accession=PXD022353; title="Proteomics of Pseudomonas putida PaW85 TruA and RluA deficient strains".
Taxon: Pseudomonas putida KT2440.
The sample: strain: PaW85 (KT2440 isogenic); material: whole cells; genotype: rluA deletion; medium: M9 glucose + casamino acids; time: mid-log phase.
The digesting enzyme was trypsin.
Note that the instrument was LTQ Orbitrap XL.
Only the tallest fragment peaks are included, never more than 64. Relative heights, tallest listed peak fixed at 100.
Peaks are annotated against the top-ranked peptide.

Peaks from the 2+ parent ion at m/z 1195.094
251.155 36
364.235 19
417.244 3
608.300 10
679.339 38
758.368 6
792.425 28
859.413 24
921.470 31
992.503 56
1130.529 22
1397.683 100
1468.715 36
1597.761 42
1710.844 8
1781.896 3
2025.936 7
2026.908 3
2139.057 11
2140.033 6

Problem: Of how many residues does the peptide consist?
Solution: It contains 22 residues.

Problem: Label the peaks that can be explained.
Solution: 417.24 y3 +LER, 758.37 y6 +PED, 859.41 y7 +T, 1130.53 y10 +GVD, 1397.68 y13 +PAV, 1468.72 y14 +A, 1597.76 y15 +E, 1710.84 y16 +I, 1781.90 y17 +A, 2025.94 y19 +ED, 2139.06 y20 +I, 251.16 b2 +IH, 364.24 b3 +I, 608.30 b5 +ED, 679.34 b6 +A, 792.43 b7 +I, 921.47 b8 +E, 992.50 b9 +A

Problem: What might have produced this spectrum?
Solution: IHIEDAIEAPAVGVDTPEDLER
P(correct): 0.99